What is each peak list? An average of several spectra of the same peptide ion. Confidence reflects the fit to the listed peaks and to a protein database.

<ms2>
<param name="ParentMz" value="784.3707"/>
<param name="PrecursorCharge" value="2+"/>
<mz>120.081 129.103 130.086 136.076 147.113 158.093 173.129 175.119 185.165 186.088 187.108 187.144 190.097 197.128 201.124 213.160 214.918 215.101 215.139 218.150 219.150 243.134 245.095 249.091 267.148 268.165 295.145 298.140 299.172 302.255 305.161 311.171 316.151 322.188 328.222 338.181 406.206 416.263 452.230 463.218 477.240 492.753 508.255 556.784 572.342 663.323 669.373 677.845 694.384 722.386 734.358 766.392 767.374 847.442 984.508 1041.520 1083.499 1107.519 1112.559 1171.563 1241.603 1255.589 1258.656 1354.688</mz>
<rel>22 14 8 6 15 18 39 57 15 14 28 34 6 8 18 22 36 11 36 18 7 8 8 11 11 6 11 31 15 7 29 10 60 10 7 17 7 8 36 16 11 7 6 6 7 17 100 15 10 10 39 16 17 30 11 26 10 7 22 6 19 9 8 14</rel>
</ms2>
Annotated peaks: 147.113 [y1] | 218.150 [y2] | 847.442 [y8] | 249.091 [b2] | 129.103 [y1-18] | 130.086 [y1-17] | 201.124 [y2-17]
Assignment: M(ox)TTEELAEC(cam)LGVAK
Confidence: probable, 90%
Modifications: oxidation on M1 and carbamidomethylation on C9
Theoretical neutral mass: 1566.7269 Da
Backbone bonds with an ion: 4 of 13
From protein: Uncharacterized protein YfeD (yfeD, P27238)
Residues: 8-21
Organism: Escherichia coli

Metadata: The sample material stems from Escherichia coli. Fragmentation used: HCD.